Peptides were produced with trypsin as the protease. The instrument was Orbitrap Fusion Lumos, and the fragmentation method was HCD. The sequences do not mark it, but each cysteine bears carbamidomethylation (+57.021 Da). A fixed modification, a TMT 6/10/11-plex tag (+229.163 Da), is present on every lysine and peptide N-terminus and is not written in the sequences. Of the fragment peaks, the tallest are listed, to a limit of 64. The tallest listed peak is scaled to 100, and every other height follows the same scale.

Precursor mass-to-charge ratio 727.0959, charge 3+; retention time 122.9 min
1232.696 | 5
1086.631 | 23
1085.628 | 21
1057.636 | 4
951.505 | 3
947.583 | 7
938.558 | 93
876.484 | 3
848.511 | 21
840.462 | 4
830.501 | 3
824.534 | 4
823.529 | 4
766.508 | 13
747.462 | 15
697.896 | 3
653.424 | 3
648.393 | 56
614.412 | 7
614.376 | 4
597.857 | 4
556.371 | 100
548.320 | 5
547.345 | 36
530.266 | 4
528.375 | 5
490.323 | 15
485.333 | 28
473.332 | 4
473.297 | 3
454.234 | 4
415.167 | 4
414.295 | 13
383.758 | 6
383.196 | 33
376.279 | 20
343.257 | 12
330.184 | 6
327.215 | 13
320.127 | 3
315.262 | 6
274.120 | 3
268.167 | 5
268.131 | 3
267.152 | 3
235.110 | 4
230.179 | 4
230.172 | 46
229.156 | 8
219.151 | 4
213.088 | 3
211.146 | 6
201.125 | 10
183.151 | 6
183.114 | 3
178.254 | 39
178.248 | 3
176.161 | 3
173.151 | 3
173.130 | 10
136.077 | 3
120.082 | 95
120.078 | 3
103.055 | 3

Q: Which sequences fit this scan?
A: {"LAAAPLGDFFVTVTGNK": "almost certain, 99%"}

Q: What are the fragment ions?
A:
- imm. F, 120.08
- internal VT-CO, 173.13
- internal VT-H2O, 183.11
- internal PL-CO, 183.15
- internal VT, 201.13
- internal PL, 211.15
- whole tag, 230.17
- internal PLG, 268.17
- a1, 315.26
- internal GDF, 320.13
- b1, 343.26
- y1, 376.28
- internal PLGD, 383.20
- b2, 414.30
- y2-NH3, 473.30
- b3, 485.33
- y2, 490.32
- a4, 528.38
- internal PLGDF, 530.27
- y3, 547.35
- b4, 556.37
- y4, 648.39
- b5, 653.42
- y5, 747.46
- b6, 766.51
- b7, 823.53
- b7 isotope, 824.53
- y6-H2O, 830.50
- y6, 848.51
- b8, 938.56
- y7, 947.58
- a9, 1057.64
- b9, 1085.63
- b9 isotope, 1086.63
- b10, 1232.70

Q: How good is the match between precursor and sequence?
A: Theory gives m/z 727.0891; the error is then +9.4 ppm.

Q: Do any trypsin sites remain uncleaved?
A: None.

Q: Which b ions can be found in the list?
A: b1, b2, b3, b4, b5, b6, b7, b8, b9 and b10.